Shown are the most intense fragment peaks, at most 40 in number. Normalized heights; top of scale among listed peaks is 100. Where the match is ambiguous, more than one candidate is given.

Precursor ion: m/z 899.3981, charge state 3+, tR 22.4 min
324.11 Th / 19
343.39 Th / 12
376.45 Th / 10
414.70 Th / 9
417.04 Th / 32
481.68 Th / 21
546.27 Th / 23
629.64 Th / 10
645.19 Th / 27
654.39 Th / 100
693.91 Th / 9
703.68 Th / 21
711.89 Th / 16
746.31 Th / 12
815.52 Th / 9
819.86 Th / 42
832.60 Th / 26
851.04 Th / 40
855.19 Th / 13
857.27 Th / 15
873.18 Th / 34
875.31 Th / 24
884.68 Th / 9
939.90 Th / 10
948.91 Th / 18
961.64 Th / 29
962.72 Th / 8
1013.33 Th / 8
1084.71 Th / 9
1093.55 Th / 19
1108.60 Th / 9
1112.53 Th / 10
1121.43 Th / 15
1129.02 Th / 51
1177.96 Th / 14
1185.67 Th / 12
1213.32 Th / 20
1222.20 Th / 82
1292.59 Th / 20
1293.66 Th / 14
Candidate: (+229.16)-IAC(+57.02)EEEFSDS(+79.97)EEEGEGGRK(+229.16)
Match probability: 0.90
Alternative assignments: (+229.16)-IAC(+57.02)EEEFS(+79.97)DSEEEGEGGRK(+229.16), 0.05
Chemical formula: C102[13C]8H173N26[15N]2O46PS; Calculated mass: 2695.1726 Da; Precursor mass error: -0.1 ppm; Explained intensity: 27%; Bond coverage: 5 of 18; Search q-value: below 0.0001; Order not fixed by the main ion series: A2-F7, S8-D9, S10-E15, G16-R18
Peak identities for the first candidate:
324.11 Th / 19 "y4++"
343.39 Th / 12 "b1"
376.45 Th / 10 "y1"
414.70 Th / 9 "unassigned"
417.04 Th / 32 "y6++ or b5++"
481.68 Th / 21 "y7++ or b6++"
546.27 Th / 23 "unassigned"
629.64 Th / 10 "y4-NH3"
645.19 Th / 27 "y10-H3PO4++"
654.39 Th / 100 "unassigned"
693.91 Th / 9 "y10++"
703.68 Th / 21 "unassigned"
711.89 Th / 16 "unassigned"
746.31 Th / 12 "unassigned"
815.52 Th / 9 "y6-NH3 or b5-NH3"
819.86 Th / 42 "unassigned"
832.60 Th / 26 "y6 or b5"
851.04 Th / 40 "unassigned"
855.19 Th / 13 "unassigned"
857.27 Th / 15 "unassigned"
873.18 Th / 34 "unassigned"
875.31 Th / 24 "unassigned"
884.68 Th / 9 "unassigned"
939.90 Th / 10 "unassigned"
948.91 Th / 18 "unassigned"
961.64 Th / 29 "y7 or b6"
962.72 Th / 8 "unassigned"
1013.33 Th / 8 "y16-H3PO4++"
1084.71 Th / 9 "unassigned"
1093.55 Th / 19 "unassigned"
1108.60 Th / 9 "b7"
1112.53 Th / 10 "unassigned"
1121.43 Th / 15 "unassigned"
1129.02 Th / 51 "unassigned"
1177.96 Th / 14 "y18++"
1185.67 Th / 12 "unassigned"
1213.32 Th / 20 "unassigned"
1222.20 Th / 82 "unassigned"
1292.59 Th / 20 "unassigned"
1293.66 Th / 14 "unassigned"

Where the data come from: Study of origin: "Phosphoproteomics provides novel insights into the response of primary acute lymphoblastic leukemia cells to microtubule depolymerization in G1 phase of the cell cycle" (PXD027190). This sample is of Homo sapiens origin. Digestion was done with trypsin. Measured on Orbitrap Fusion Lumos. Low-resolution MS/MS; allow 0.5 m/z on fragment masses.